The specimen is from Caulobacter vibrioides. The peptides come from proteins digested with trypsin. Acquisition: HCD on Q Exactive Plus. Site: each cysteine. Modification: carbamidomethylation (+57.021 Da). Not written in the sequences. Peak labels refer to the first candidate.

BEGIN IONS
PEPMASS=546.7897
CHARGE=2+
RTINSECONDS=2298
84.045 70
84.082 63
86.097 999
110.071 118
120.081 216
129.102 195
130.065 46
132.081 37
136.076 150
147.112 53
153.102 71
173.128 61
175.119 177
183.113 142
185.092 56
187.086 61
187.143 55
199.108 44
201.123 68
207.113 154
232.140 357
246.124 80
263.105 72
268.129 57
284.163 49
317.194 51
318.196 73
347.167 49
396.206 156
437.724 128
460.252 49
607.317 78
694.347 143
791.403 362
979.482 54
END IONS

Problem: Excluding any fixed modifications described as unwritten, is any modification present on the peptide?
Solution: No, there is none to report.

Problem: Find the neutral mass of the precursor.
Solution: Result 1091.565 Da; calc: (m/z − 1.00728) × 2.

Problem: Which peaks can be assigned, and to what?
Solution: 86.097 (immonium L/I) | 791.403 (y7) | 232.140 (y2) | 120.081 (immonium F) | 175.119 (y1) | 396.206 (y7 2+) | 694.347 (y6) | 183.113 (b2-H2O) | 437.724 (y8-H2O 2+) | 607.317 (y5) | 201.123 (b2) | 173.128 (a2) | 185.092 (int PS) | 979.482 (y9) | 460.252 (y4) | 284.163 (b3-H2O) | 347.167 (y3) | 199.108 (int TP)

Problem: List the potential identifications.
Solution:
- ISTPSFLDGR 99%

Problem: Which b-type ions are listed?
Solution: b2.

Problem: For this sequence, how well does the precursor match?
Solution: Theoretical m/z 546.7878; mass error +3.4 ppm.